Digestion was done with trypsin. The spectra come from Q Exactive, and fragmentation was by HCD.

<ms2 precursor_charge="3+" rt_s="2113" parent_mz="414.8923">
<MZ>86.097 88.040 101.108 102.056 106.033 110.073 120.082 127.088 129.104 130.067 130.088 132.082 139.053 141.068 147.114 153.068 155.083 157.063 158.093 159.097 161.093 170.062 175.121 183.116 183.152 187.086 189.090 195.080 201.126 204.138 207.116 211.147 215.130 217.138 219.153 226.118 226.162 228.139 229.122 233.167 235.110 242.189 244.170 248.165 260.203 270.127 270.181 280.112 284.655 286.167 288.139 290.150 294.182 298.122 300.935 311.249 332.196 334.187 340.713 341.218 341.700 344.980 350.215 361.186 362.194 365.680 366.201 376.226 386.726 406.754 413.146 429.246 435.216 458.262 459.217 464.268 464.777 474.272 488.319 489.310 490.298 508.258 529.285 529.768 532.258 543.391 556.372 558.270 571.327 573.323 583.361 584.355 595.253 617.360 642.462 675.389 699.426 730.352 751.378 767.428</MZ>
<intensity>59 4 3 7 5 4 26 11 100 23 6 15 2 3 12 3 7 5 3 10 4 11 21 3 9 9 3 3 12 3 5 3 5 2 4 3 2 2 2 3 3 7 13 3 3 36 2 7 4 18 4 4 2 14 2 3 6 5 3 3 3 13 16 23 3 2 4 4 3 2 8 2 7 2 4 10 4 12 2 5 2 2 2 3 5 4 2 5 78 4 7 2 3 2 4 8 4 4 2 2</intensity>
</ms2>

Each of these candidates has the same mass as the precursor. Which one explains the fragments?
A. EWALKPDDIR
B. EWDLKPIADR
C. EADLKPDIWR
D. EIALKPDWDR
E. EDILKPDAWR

Result: B, EWDLKPIADR.

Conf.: near certain
Labelled peaks: 86.10 is imm. L/I | 88.04 is imm. D | 101.11 is imm. K | 102.06 is a1 | 158.09 is y1-NH3 | 175.12 is y1 | 286.17 is y5^2+ | 288.14 is a2 | 290.15 is y2 | 298.12 is b2-H2O | 341.70 is y6-NH3^2+ | 350.22 is y6^2+ | 361.19 is y3 | 406.75 is y7^2+ | 413.15 is b3-H2O | 464.27 is y8^2+ | 474.27 is y4 | 571.33 is y5 | 699.43 is y6 | 751.38 is b6-H2O